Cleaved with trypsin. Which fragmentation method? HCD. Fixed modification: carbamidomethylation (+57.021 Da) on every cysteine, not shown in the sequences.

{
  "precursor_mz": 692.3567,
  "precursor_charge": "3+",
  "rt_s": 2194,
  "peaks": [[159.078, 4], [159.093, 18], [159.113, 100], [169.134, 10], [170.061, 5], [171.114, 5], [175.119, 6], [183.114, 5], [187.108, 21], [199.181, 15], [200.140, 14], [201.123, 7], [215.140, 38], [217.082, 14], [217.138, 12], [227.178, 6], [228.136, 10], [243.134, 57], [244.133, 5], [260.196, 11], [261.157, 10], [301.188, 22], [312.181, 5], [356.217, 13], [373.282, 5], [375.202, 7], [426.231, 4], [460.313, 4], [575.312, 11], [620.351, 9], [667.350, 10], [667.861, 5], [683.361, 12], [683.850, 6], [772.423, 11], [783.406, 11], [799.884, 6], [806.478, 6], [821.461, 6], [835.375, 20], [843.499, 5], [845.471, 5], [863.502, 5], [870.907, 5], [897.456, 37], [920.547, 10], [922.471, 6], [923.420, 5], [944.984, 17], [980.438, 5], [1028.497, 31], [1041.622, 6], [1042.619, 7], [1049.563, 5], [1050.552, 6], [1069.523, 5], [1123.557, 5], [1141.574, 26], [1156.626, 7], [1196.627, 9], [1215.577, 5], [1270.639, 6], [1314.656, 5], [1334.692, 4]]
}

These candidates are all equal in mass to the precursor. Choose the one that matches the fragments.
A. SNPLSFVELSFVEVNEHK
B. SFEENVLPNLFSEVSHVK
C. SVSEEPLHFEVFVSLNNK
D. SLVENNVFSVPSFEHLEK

Best fit: C
b and y ion matches: 0 for A, 0 for B, 10 for C and 1 for D.

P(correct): 99%
Fragment annotation: {"159.113": "a2", "187.108": "b2", "944.984": "y16++", "575.312": "y5", "772.423": "y13++", "261.157": "y2", "667.350": "y11++", "1196.627": "y10", "375.202": "y3", "821.461": "y7", "244.133": "y2-NH3", "1049.563": "y9"}